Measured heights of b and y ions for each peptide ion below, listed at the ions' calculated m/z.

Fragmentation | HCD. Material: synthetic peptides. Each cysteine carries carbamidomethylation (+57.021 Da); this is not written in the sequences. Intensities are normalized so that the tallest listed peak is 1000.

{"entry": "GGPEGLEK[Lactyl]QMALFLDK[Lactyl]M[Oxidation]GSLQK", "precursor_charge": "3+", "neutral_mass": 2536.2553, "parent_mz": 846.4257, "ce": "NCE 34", "data": [
  {"mz": 147.1128, "intensity": 1000, "assignment": "y1"},
  {"mz": 994.4874, "intensity": 846, "assignment": "y8"},
  {"mz": 341.1456, "intensity": 779, "assignment": "b4"},
  {"mz": 1107.5714, "intensity": 401, "assignment": "y9"},
  {"mz": 275.1714, "intensity": 290, "assignment": "y2"},
  {"mz": 388.2554, "intensity": 248, "assignment": "y3"},
  {"mz": 212.1030, "intensity": 210, "assignment": "b3"},
  {"mz": 1254.6399, "intensity": 188, "assignment": "y10"},
  {"mz": 679.3444, "intensity": 152, "assignment": "y6"},
  {"mz": 398.1670, "intensity": 139, "assignment": "b5"},
  {"mz": 1283.6300, "intensity": 128, "assignment": "b12"},
  {"mz": 627.8235, "intensity": 105, "assignment": "y10++"}
]}

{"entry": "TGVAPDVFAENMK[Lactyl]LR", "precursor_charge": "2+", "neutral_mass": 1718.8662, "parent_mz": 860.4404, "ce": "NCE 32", "data": [
  {"mz": 258.1448, "intensity": 1000, "assignment": "b3"},
  {"mz": 1391.6987, "intensity": 698, "assignment": "y11"},
  {"mz": 1080.5507, "intensity": 580, "assignment": "y8"},
  {"mz": 933.4822, "intensity": 399, "assignment": "y7"},
  {"mz": 329.1819, "intensity": 281, "assignment": "b4"},
  {"mz": 1179.6190, "intensity": 241, "assignment": "y9"},
  {"mz": 862.4451, "intensity": 221, "assignment": "y6"},
  {"mz": 733.4025, "intensity": 205, "assignment": "y5"},
  {"mz": 159.0764, "intensity": 173, "assignment": "b2"},
  {"mz": 175.1190, "intensity": 168, "assignment": "y1"},
  {"mz": 1294.6460, "intensity": 146, "assignment": "y10"},
  {"mz": 696.3530, "intensity": 128, "assignment": "y11++"},
  {"mz": 731.8716, "intensity": 87, "assignment": "y12++"},
  {"mz": 619.3596, "intensity": 82, "assignment": "y4"},
  {"mz": 1462.7358, "intensity": 80, "assignment": "y12"},
  {"mz": 488.3191, "intensity": 72, "assignment": "y3"},
  {"mz": 288.2030, "intensity": 63, "assignment": "y2"},
  {"mz": 541.2617, "intensity": 51, "assignment": "b6"},
  {"mz": 640.3301, "intensity": 38, "assignment": "b7"},
  {"mz": 426.2347, "intensity": 12, "assignment": "b5"},
  {"mz": 467.2448, "intensity": 11, "assignment": "y7++"},
  {"mz": 540.7789, "intensity": 8, "assignment": "y8++"},
  {"mz": 773.3845, "intensity": 5, "assignment": "b14++"},
  {"mz": 787.3985, "intensity": 3, "assignment": "b8"},
  {"mz": 1545.7617, "intensity": 1, "assignment": "b14"},
  {"mz": 987.4782, "intensity": 1, "assignment": "b10"},
  {"mz": 858.4356, "intensity": 1, "assignment": "b9"}
]}

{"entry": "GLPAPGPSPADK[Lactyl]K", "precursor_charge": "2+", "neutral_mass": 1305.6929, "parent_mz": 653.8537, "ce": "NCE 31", "data": [
  {"mz": 484.7560, "intensity": 1000, "assignment": "y9++"},
  {"mz": 968.5048, "intensity": 665, "assignment": "y9"},
  {"mz": 268.1656, "intensity": 255, "assignment": "b3"},
  {"mz": 347.2289, "intensity": 206, "assignment": "y2"},
  {"mz": 568.8010, "intensity": 174, "assignment": "y11++"},
  {"mz": 630.3457, "intensity": 137, "assignment": "y5"},
  {"mz": 339.2027, "intensity": 122, "assignment": "b4"},
  {"mz": 407.7189, "intensity": 111, "assignment": "y7++"},
  {"mz": 814.4305, "intensity": 109, "assignment": "y7"},
  {"mz": 871.4520, "intensity": 99, "assignment": "y8"},
  {"mz": 520.2745, "intensity": 70, "assignment": "y10++"},
  {"mz": 1039.5419, "intensity": 54, "assignment": "y10"},
  {"mz": 171.1128, "intensity": 46, "assignment": "b2"},
  {"mz": 147.1128, "intensity": 44, "assignment": "y1"},
  {"mz": 1136.5946, "intensity": 37, "assignment": "y11"},
  {"mz": 436.2296, "intensity": 30, "assignment": "y8++"},
  {"mz": 717.3777, "intensity": 22, "assignment": "y6"},
  {"mz": 462.2558, "intensity": 16, "assignment": "y3"},
  {"mz": 493.2769, "intensity": 13, "assignment": "b6"},
  {"mz": 590.3297, "intensity": 11, "assignment": "b7"},
  {"mz": 533.2930, "intensity": 11, "assignment": "y4"},
  {"mz": 359.1925, "intensity": 9, "assignment": "y6++"},
  {"mz": 625.3430, "intensity": 7, "assignment": "y12++"},
  {"mz": 960.4785, "intensity": 3, "assignment": "b11"},
  {"mz": 1160.5946, "intensity": 2, "assignment": "b12"},
  {"mz": 677.3617, "intensity": 1, "assignment": "b8"}
]}

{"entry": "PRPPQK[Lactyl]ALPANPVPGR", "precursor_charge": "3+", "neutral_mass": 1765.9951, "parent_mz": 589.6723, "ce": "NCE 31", "data": [
  {"mz": 807.4471, "intensity": 1000, "assignment": "y8"},
  {"mz": 424.2429, "intensity": 769, "assignment": "b7++"},
  {"mz": 525.3143, "intensity": 709, "assignment": "y5"},
  {"mz": 960.5625, "intensity": 415, "assignment": "b8"},
  {"mz": 329.1932, "intensity": 341, "assignment": "y3"},
  {"mz": 480.7849, "intensity": 312, "assignment": "b8++"},
  {"mz": 175.1190, "intensity": 281, "assignment": "y1"},
  {"mz": 388.7243, "intensity": 271, "assignment": "b6++"},
  {"mz": 404.2272, "intensity": 262, "assignment": "y8++"},
  {"mz": 639.3573, "intensity": 212, "assignment": "y6"},
  {"mz": 254.1611, "intensity": 211, "assignment": "b2"},
  {"mz": 529.3113, "intensity": 193, "assignment": "b9++"},
  {"mz": 847.4785, "intensity": 176, "assignment": "b7"},
  {"mz": 710.3944, "intensity": 161, "assignment": "y7"},
  {"mz": 576.3253, "intensity": 153, "assignment": "b5"},
  {"mz": 757.4279, "intensity": 88, "assignment": "y14++"},
  {"mz": 263.1608, "intensity": 65, "assignment": "y5++"},
  {"mz": 232.1404, "intensity": 58, "assignment": "y2"},
  {"mz": 165.1002, "intensity": 50, "assignment": "y3++"},
  {"mz": 428.2616, "intensity": 33, "assignment": "y4"},
  {"mz": 564.8298, "intensity": 33, "assignment": "b10++"},
  {"mz": 621.8513, "intensity": 27, "assignment": "b11++"},
  {"mz": 1242.6953, "intensity": 23, "assignment": "b11"},
  {"mz": 920.5312, "intensity": 22, "assignment": "y9"},
  {"mz": 460.7693, "intensity": 18, "assignment": "y9++"},
  {"mz": 660.3751, "intensity": 8, "assignment": "y12++"}
]}

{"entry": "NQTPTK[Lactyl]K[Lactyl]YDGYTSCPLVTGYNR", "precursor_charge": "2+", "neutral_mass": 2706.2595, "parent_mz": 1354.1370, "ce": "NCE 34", "data": [
  {"mz": 610.2944, "intensity": 1000, "assignment": "y5"},
  {"mz": 919.4996, "intensity": 720, "assignment": "y8"},
  {"mz": 243.1088, "intensity": 603, "assignment": "b2"},
  {"mz": 509.2467, "intensity": 500, "assignment": "y4"},
  {"mz": 1297.1156, "intensity": 443, "assignment": "y21++"},
  {"mz": 175.1190, "intensity": 307, "assignment": "y1"},
  {"mz": 344.1565, "intensity": 256, "assignment": "b3"},
  {"mz": 709.3628, "intensity": 177, "assignment": "y6"},
  {"mz": 289.1619, "intensity": 91, "assignment": "y2"}
]}

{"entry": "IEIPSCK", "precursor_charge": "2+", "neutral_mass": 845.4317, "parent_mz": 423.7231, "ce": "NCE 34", "data": [
  {"mz": 491.2282, "intensity": 1000, "assignment": "y4"},
  {"mz": 243.1339, "intensity": 643, "assignment": "b2"},
  {"mz": 307.1435, "intensity": 376, "assignment": "y2"},
  {"mz": 394.1755, "intensity": 253, "assignment": "y3"},
  {"mz": 604.3123, "intensity": 219, "assignment": "y5"},
  {"mz": 147.1128, "intensity": 93, "assignment": "y1"},
  {"mz": 733.3549, "intensity": 76, "assignment": "y6"},
  {"mz": 246.1178, "intensity": 74, "assignment": "y4++"}
]}

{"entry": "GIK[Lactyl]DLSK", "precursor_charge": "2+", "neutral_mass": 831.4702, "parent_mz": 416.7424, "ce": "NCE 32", "data": [
  {"mz": 662.3719, "intensity": 1000, "assignment": "y5"},
  {"mz": 462.2558, "intensity": 217, "assignment": "y4"},
  {"mz": 171.1128, "intensity": 205, "assignment": "b2"},
  {"mz": 234.1448, "intensity": 184, "assignment": "y2"},
  {"mz": 347.2289, "intensity": 162, "assignment": "y3"},
  {"mz": 147.1128, "intensity": 123, "assignment": "y1"},
  {"mz": 331.6896, "intensity": 113, "assignment": "y5++"},
  {"mz": 388.2316, "intensity": 87, "assignment": "y6++"},
  {"mz": 371.2289, "intensity": 41, "assignment": "b3"},
  {"mz": 486.2558, "intensity": 33, "assignment": "b4"},
  {"mz": 599.3399, "intensity": 14, "assignment": "b5"},
  {"mz": 686.3719, "intensity": 8, "assignment": "b6"},
  {"mz": 775.4560, "intensity": 3, "assignment": "y6"}
]}

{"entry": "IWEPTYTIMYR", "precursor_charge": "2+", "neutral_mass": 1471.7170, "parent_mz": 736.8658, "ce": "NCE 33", "data": [
  {"mz": 1044.5183, "intensity": 1000, "assignment": "y8"},
  {"mz": 1173.5609, "intensity": 364, "assignment": "y9"},
  {"mz": 300.1707, "intensity": 271, "assignment": "b2"},
  {"mz": 175.1190, "intensity": 141, "assignment": "y1"},
  {"mz": 846.4178, "intensity": 120, "assignment": "y6"},
  {"mz": 683.3545, "intensity": 119, "assignment": "y5"},
  {"mz": 947.4655, "intensity": 119, "assignment": "y7"},
  {"mz": 469.2228, "intensity": 61, "assignment": "y3"},
  {"mz": 522.7628, "intensity": 55, "assignment": "y8++"},
  {"mz": 582.3068, "intensity": 47, "assignment": "y4"},
  {"mz": 1359.6401, "intensity": 37, "assignment": "y10"},
  {"mz": 338.1823, "intensity": 21, "assignment": "y2"},
  {"mz": 429.2133, "intensity": 19, "assignment": "b3"}
]}

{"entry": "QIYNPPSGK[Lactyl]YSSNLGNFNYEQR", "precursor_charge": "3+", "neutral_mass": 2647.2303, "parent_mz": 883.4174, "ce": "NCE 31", "data": [
  {"mz": 1027.4592, "intensity": 1000, "assignment": "y8"},
  {"mz": 1394.6587, "intensity": 818, "assignment": "b12"},
  {"mz": 175.1190, "intensity": 632, "assignment": "y1"},
  {"mz": 242.1499, "intensity": 342, "assignment": "b2"},
  {"mz": 856.3948, "intensity": 307, "assignment": "y6"},
  {"mz": 1140.5432, "intensity": 280, "assignment": "y9"},
  {"mz": 432.2201, "intensity": 253, "assignment": "y3"},
  {"mz": 709.3264, "intensity": 242, "assignment": "y5"},
  {"mz": 595.2834, "intensity": 234, "assignment": "y4"},
  {"mz": 970.4377, "intensity": 222, "assignment": "y7"},
  {"mz": 519.2562, "intensity": 219, "assignment": "b4"},
  {"mz": 1254.5862, "intensity": 212, "assignment": "y10"},
  {"mz": 1065.4979, "intensity": 203, "assignment": "y18++"},
  {"mz": 697.8329, "intensity": 168, "assignment": "b12++"},
  {"mz": 405.2133, "intensity": 156, "assignment": "b3"},
  {"mz": 303.1775, "intensity": 149, "assignment": "y2"},
  {"mz": 1057.5312, "intensity": 118, "assignment": "b9"},
  {"mz": 1220.5946, "intensity": 93, "assignment": "b10"},
  {"mz": 616.3090, "intensity": 93, "assignment": "b5"},
  {"mz": 800.3937, "intensity": 86, "assignment": "b7"},
  {"mz": 671.3127, "intensity": 84, "assignment": "y11++"},
  {"mz": 355.1668, "intensity": 83, "assignment": "y5++"},
  {"mz": 1428.6503, "intensity": 83, "assignment": "y12"},
  {"mz": 298.1454, "intensity": 60, "assignment": "y4++"},
  {"mz": 1341.6182, "intensity": 58, "assignment": "y11"},
  {"mz": 1591.7135, "intensity": 45, "assignment": "y13"},
  {"mz": 529.2693, "intensity": 38, "assignment": "b9++"},
  {"mz": 896.4185, "intensity": 33, "assignment": "y14++"},
  {"mz": 1508.7015, "intensity": 22, "assignment": "b13"},
  {"mz": 514.2332, "intensity": 15, "assignment": "y8++"}
]}

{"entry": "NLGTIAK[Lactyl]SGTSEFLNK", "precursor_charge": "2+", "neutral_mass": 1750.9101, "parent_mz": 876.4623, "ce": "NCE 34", "data": [
  {"mz": 228.1343, "intensity": 1000, "assignment": "b2"},
  {"mz": 982.4840, "intensity": 767, "assignment": "y9"},
  {"mz": 1253.6372, "intensity": 642, "assignment": "y11"},
  {"mz": 261.1557, "intensity": 500, "assignment": "y2"},
  {"mz": 386.2034, "intensity": 441, "assignment": "b4"},
  {"mz": 1182.6001, "intensity": 410, "assignment": "y10"},
  {"mz": 147.1128, "intensity": 333, "assignment": "y1"},
  {"mz": 521.3082, "intensity": 317, "assignment": "y4"},
  {"mz": 895.4520, "intensity": 313, "assignment": "y8"},
  {"mz": 285.1557, "intensity": 271, "assignment": "b3"},
  {"mz": 374.2398, "intensity": 203, "assignment": "y3"},
  {"mz": 616.3119, "intensity": 193, "assignment": "b12++"},
  {"mz": 1366.7213, "intensity": 179, "assignment": "y12"},
  {"mz": 1524.7904, "intensity": 166, "assignment": "y14"},
  {"mz": 737.3828, "intensity": 140, "assignment": "y6"},
  {"mz": 838.4305, "intensity": 125, "assignment": "y7"},
  {"mz": 650.3508, "intensity": 120, "assignment": "y5"},
  {"mz": 803.4096, "intensity": 60, "assignment": "b15++"},
  {"mz": 499.2875, "intensity": 51, "assignment": "b5"}
]}

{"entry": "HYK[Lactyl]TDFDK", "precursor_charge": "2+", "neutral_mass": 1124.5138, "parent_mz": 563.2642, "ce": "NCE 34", "data": [
  {"mz": 147.1128, "intensity": 1000, "assignment": "y1"},
  {"mz": 301.1295, "intensity": 780, "assignment": "b2"},
  {"mz": 717.3203, "intensity": 676, "assignment": "b5"},
  {"mz": 988.4622, "intensity": 650, "assignment": "y7"},
  {"mz": 825.3989, "intensity": 543, "assignment": "y6"},
  {"mz": 409.2082, "intensity": 488, "assignment": "y3"},
  {"mz": 262.1397, "intensity": 430, "assignment": "y2"},
  {"mz": 359.1638, "intensity": 385, "assignment": "b5++"},
  {"mz": 625.2828, "intensity": 312, "assignment": "y5"},
  {"mz": 979.4156, "intensity": 266, "assignment": "b7"},
  {"mz": 501.2456, "intensity": 210, "assignment": "b3"},
  {"mz": 524.2351, "intensity": 157, "assignment": "y4"},
  {"mz": 864.3887, "intensity": 133, "assignment": "b6"},
  {"mz": 313.1450, "intensity": 80, "assignment": "y5++"},
  {"mz": 602.2933, "intensity": 67, "assignment": "b4"},
  {"mz": 413.2031, "intensity": 14, "assignment": "y6++"},
  {"mz": 432.6980, "intensity": 14, "assignment": "b6++"},
  {"mz": 494.7347, "intensity": 13, "assignment": "y7++"}
]}

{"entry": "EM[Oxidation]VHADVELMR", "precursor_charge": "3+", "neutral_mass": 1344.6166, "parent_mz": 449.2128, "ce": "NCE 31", "data": [
  {"mz": 419.2435, "intensity": 1000, "assignment": "y3"},
  {"mz": 548.2861, "intensity": 604, "assignment": "y4"},
  {"mz": 306.1594, "intensity": 520, "assignment": "y2"},
  {"mz": 175.1190, "intensity": 489, "assignment": "y1"},
  {"mz": 485.7424, "intensity": 151, "assignment": "y8++"},
  {"mz": 833.4186, "intensity": 122, "assignment": "y7"},
  {"mz": 647.3545, "intensity": 86, "assignment": "y5"},
  {"mz": 762.3815, "intensity": 73, "assignment": "y6"},
  {"mz": 699.2767, "intensity": 47, "assignment": "b6"},
  {"mz": 210.1254, "intensity": 39, "assignment": "y3++"},
  {"mz": 970.4775, "intensity": 29, "assignment": "y8"},
  {"mz": 513.2126, "intensity": 25, "assignment": "b4"},
  {"mz": 608.7943, "intensity": 22, "assignment": "y10++"},
  {"mz": 324.1809, "intensity": 17, "assignment": "y5++"},
  {"mz": 798.3451, "intensity": 16, "assignment": "b7"},
  {"mz": 399.6762, "intensity": 15, "assignment": "b7++"},
  {"mz": 464.1975, "intensity": 15, "assignment": "b8++"},
  {"mz": 277.0853, "intensity": 12, "assignment": "b2"},
  {"mz": 1069.5459, "intensity": 10, "assignment": "y9"},
  {"mz": 417.2129, "intensity": 7, "assignment": "y7++"},
  {"mz": 350.1420, "intensity": 6, "assignment": "b6++"},
  {"mz": 376.1537, "intensity": 5, "assignment": "b3"},
  {"mz": 927.3876, "intensity": 4, "assignment": "b8"},
  {"mz": 584.2497, "intensity": 3, "assignment": "b5"}
]}

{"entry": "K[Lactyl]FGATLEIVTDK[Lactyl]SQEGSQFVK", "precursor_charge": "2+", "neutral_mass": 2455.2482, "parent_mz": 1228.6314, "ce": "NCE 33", "data": [
  {"mz": 1524.7540, "intensity": 1000, "assignment": "y13"},
  {"mz": 1425.6857, "intensity": 779, "assignment": "y12"},
  {"mz": 405.2133, "intensity": 685, "assignment": "b3"},
  {"mz": 794.4043, "intensity": 562, "assignment": "y7"},
  {"mz": 1637.8381, "intensity": 527, "assignment": "y14"},
  {"mz": 665.3617, "intensity": 509, "assignment": "y6"},
  {"mz": 1009.4949, "intensity": 488, "assignment": "y9"},
  {"mz": 1209.6110, "intensity": 425, "assignment": "y10"},
  {"mz": 348.1918, "intensity": 291, "assignment": "b2"},
  {"mz": 819.4227, "intensity": 255, "assignment": "y14++"},
  {"mz": 819.4247, "intensity": 255, "assignment": "b7"},
  {"mz": 147.1128, "intensity": 148, "assignment": "y1"}
]}